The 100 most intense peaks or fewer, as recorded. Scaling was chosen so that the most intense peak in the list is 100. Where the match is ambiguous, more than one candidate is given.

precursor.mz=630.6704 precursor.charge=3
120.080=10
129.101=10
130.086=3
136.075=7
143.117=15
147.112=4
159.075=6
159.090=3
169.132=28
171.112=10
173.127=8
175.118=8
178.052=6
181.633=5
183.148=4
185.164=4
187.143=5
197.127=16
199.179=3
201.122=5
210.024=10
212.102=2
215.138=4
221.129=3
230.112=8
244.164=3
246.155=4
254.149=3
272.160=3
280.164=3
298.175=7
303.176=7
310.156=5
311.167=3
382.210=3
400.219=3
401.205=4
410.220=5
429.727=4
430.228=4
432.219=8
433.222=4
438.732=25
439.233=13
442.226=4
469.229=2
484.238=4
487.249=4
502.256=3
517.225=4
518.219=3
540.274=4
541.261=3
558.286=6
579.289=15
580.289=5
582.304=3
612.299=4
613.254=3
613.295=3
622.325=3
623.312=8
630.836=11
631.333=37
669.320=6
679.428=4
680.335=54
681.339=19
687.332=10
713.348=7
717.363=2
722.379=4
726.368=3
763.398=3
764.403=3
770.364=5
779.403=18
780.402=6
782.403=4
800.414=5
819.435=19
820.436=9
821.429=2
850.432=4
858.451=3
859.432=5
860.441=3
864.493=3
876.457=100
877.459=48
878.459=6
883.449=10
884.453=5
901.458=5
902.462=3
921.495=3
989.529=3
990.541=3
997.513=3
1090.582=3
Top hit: AVTQSAEITIPVTFE[Carbamidomethyl]AR
Confidence: fair, 70%
Annotated peaks: y_1 175.118, y_2 246.155, y_3 432.219, y_4 579.289, y_5 680.335, y_6 779.403, y_7 876.457, y_7 2+ 438.732, y_8 989.529, y_9 1090.582, b_2 171.112, b_3 272.160, b_4 400.219, b_5 487.249, b_6 558.286, b_7 687.332, b_8 800.414, b_9 901.458, y_7-H2O 858.451, y_7-NH3 859.432, y_7-H2O 2+ 429.727, b_3-H2O 254.149, b_4-H2O 382.210, b_6-H2O 540.274, b_6-NH3 541.261, b_7-H2O 669.320, b_8-H2O 782.403, b_9-H2O 883.449, b_10-NH3 997.513, a_2 143.117, a_3 244.164, internal SA 159.075, internal PV-CO 169.132, internal VT-CO 173.127, internal IT-CO 187.143, internal PV 197.127, internal VT 201.122, internal TQ-H2O 212.102, internal IT 215.138, internal TQ 230.112, internal PVT-H2O 280.164, internal PVT 298.175, internal SAEI 401.205, imm F 120.080, y_7-H2O 2+ 13C 430.228, y_3 13C 433.222, y_7 2+ 13C 439.233, y_4 13C 580.289, y_5 13C 681.339, y_6 13C 780.402, y_7-NH3 13C 860.441, y_7 13C 877.459, y_7 13C2 878.459, b_9-H2O 13C 884.453, b_9 13C 902.462, y_8 13C 990.541

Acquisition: The sample under study is from Mus musculus. Sample details: material: keratinocytes; genotype: Cre-inducible TurboID-MAP3K1 transgenic. Proteins were subjected to digestion with trypsin. Acquisition details: instrument Orbitrap Eclipse, fragmentation HCD.